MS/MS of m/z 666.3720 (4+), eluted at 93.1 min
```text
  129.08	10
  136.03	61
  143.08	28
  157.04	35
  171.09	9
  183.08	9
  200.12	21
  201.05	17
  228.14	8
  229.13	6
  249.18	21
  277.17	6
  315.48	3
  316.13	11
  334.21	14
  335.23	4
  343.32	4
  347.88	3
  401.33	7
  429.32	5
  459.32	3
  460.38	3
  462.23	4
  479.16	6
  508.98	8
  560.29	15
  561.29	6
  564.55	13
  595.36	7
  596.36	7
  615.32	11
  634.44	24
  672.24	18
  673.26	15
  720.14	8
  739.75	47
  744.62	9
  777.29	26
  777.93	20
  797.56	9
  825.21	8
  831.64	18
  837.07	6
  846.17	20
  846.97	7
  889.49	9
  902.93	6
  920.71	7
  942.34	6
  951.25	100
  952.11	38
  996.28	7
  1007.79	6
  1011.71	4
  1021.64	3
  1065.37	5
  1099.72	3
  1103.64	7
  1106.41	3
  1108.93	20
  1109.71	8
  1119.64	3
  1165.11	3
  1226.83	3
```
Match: GLYLSDIPIHNALRDVVLIGEQAR (confidence 0.99)
PTMs: none; Monoisotopic mass: 2661.4602 Da; Intensity explained: 58%; Bonds covered: 10 of 23; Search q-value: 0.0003; Observed mass: 2661.459 Da; Residues whose order the peaks leave open: G1-L2, P8-I9, N11-V16, V17-I19, G20-R24
Assigned peaks: 951.25 y(17)^2; 136.03 Y immonium; 739.75 y(20)^3; 157.04 y(1)-18; 143.08 a(2); 634.44 y(17)^3; 1108.93 y(20)^2; 777.93 y(14)^2; 846.17 y(15)^2; 672.24 y(18)^3; 560.29 y(5); 334.21 b(3); 564.55 y(15)^3; 316.13 b(3)-18; 171.09 b(2); 889.49 b(16)^2; 228.14 y(2)-18; 837.07 y(15)-18^2; 561.29 y(5) iso1; 1007.79 y(18)^2; 1065.37 y(19)^2; 429.32 b(4)-18; 1165.11 y(21)^2

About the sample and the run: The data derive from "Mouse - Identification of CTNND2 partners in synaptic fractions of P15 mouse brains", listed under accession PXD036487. In terms of species, the sample is from Mus musculus. Conditions of this sample: strain: Swiss; material: brain synaptic membrane fraction; time: postnatal day 15. Protein cleavage by trypsin. The mass spectrometer used was Orbitrap Fusion, with HCD as the fragmentation method. Fragment m/z values are accurate only to about 0.5.